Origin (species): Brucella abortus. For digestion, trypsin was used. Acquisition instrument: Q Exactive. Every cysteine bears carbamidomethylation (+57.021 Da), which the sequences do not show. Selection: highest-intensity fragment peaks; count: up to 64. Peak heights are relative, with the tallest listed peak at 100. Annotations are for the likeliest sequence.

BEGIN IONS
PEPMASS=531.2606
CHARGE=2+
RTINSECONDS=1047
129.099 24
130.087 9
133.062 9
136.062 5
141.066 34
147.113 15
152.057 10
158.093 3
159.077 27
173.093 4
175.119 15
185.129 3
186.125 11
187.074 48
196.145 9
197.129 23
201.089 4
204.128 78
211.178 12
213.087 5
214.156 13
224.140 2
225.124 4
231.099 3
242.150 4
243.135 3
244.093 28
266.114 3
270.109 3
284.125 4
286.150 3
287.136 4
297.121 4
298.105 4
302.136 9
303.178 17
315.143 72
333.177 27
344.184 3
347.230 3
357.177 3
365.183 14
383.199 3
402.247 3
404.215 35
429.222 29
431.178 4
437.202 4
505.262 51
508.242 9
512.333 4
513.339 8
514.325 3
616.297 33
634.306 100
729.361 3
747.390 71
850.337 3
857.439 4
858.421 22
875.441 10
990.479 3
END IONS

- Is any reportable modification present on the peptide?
  None.

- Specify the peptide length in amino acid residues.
  A total of 10 residues.

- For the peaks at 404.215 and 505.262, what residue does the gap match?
  A gap of 101.047 fits threonine (T), residue mass 101.048.

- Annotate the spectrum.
  y1 +K = 147.113 | y3 +EG = 333.177 | y4 +A = 404.215 | y5 +T = 505.262 | y6 +E = 634.306 | y7 +I = 747.390 | y8 +Q = 875.441 | y9 +D = 990.479 | b2 +AD = 187.074 | y1-NH3 = 130.087 | y2-H2O = 186.125 | y6-H2O = 616.297 | y8-H2O = 857.439 | y8-NH3 = 858.421 | y8-H2O^2 = 429.222 | b3-H2O = 297.121 | b3-NH3 = 298.105 | a2 = 159.077 | a3 = 287.136 | internal TA = 173.093 | internal AE = 201.089 | internal ET-H2O = 213.087 | internal QI-CO = 214.156 | internal IE-H2O = 225.124 | internal ET = 231.099 | internal QI = 242.150 | internal IE = 243.135 | internal DQ = 244.093 | internal ETA-H2O = 284.125 | internal ETA = 302.136 | internal IET = 344.184 | internal DQI = 357.177 | internal ETAE = 431.178

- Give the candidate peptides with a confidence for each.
  ADQIETAEGK (prob. 0.99)

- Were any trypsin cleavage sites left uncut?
  Zero.

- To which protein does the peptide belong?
  Isocitrate lyase (aceA, Q57BR0), residues 124 to 133.

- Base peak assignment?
  m/z 634.306, ion y6, the last 6 residues (ETAEGK), charge 1+.

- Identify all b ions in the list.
  b2.